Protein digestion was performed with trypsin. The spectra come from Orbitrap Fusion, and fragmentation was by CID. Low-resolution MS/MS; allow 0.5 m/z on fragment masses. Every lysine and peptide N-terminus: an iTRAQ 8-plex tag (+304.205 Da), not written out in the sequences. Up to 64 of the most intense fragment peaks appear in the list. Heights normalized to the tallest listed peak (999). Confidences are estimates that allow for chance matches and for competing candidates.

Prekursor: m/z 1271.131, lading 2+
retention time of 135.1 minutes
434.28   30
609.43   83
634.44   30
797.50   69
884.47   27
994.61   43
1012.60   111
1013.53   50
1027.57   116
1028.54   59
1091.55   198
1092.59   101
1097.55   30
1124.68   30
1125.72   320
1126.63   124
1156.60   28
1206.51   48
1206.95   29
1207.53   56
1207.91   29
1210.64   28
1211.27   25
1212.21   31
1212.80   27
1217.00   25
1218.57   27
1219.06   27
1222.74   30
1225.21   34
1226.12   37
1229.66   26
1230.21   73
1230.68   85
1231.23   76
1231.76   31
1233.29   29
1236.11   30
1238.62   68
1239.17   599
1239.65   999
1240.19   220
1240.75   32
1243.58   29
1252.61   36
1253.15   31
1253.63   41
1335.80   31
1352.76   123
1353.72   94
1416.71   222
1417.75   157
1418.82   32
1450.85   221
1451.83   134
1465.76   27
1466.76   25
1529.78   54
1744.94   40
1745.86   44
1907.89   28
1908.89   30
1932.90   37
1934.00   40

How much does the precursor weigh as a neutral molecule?
The neutral mass is 2540.247 Da, from (m/z − 1.00728) × 2.

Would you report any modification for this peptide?
Yes. Present: oxidation on M14.

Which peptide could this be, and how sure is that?
1. ESLYSQLPIDSFTM[+15.9949]PSYSR [0.99]

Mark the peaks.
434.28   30 b1
609.43   83 y5
634.44   30 b3
797.50   69 b4
884.47   27 b5
994.61   43 b6-H2O
1012.60   111 b6
1013.53   50 b6 13C
1027.57   116 ?
1028.54   59 ?
1091.55   198 y9
1092.59   101 y9 13C
1097.55   30 ?
1124.68   30 ?
1125.72   320 b7
1126.63   124 b7 13C
1156.60   28 ?
1206.51   48 y10
1206.95   29 ?
1207.53   56 ?
1207.91   29 ?
1210.64   28 ?
1211.27   25 ?
1212.21   31 ?
1212.80   27 ?
1217.00   25 ?
1218.57   27 ?
1219.06   27 ?
1222.74   30 b8
1225.21   34 ?
1226.12   37 ?
1229.66   26 ?
1230.21   73 ?
1230.68   85 ?
1231.23   76 ?
1231.76   31 ?
1233.29   29 ?
1236.11   30 ?
1238.62   68 ?
1239.17   599 ?
1239.65   999 ?
1240.19   220 ?
1240.75   32 ?
1243.58   29 ?
1252.61   36 ?
1253.15   31 ?
1253.63   41 ?
1335.80   31 b9
1352.76   123 ?
1353.72   94 ?
1416.71   222 y12
1417.75   157 y12 13C
1418.82   32 ?
1450.85   221 b10
1451.83   134 b10 13C
1465.76   27 ?
1466.76   25 ?
1529.78   54 y13
1744.94   40 y15
1745.86   44 y15 13C
1907.89   28 y16
1908.89   30 y16 13C
1932.90   37 b14
1934.00   40 b14 13C

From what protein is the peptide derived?
Phosphatidylinositol 4,5-bisphosphate 3-kinase catalytic subunit alpha isoform (Pik3ca, P42337), residues 291 to 309.

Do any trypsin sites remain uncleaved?
No missed sites.

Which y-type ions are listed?
y5, y9, y10, y12, y13, y15 and y16.

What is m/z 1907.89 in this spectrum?
At m/z 1907.89: y16, corresponding to the last 16 residues (YSQLPIDSFTMPSYSR), charge 1+.